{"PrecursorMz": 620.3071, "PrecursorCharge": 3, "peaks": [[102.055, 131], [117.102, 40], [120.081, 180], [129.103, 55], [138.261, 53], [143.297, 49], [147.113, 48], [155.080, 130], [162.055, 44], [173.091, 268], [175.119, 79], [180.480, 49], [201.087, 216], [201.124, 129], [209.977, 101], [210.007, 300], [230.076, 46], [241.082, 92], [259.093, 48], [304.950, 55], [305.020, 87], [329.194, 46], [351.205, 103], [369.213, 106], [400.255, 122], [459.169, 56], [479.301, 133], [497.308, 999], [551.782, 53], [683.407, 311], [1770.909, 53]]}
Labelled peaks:
m/z 147.113: y1 +K
m/z 400.255: y4 +PGV
m/z 497.308: y5 +P
m/z 683.407: y7 +SV
m/z 201.087: b2 +AE
m/z 459.169: b4 +EE
m/z 129.103: y1-H2O
m/z 173.091: a2
m/z 155.080: int(PG)
m/z 201.124: int(LS)
m/z 230.076: int(ND)
m/z 241.082: int(EE-H2O)
m/z 259.093: int(EE)
m/z 351.205: int(VPPG)
m/z 102.055: immonium E
m/z 120.081: immonium F
Proposed peptide: AEEEFDLNDLSVPPGVK (high)
Theoretical neutral mass: 1857.8996 Da | Precursor mass error: -0.1 ppm | Cleavages seen: 6 of 16 | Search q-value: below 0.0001 | Protein: RNA polymerase sigma factor SigA (sigA, P06224) | Residues the ladder does not order: A1-E2, F5-L10, S11-V12, P14-V16

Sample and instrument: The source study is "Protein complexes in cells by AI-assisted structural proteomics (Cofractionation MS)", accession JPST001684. Sample origin: Bacillus subtilis subsp. subtilis str. 168. Conditions of this sample: strain: 168. Digestion: trypsin. Source instrument: Q Exactive.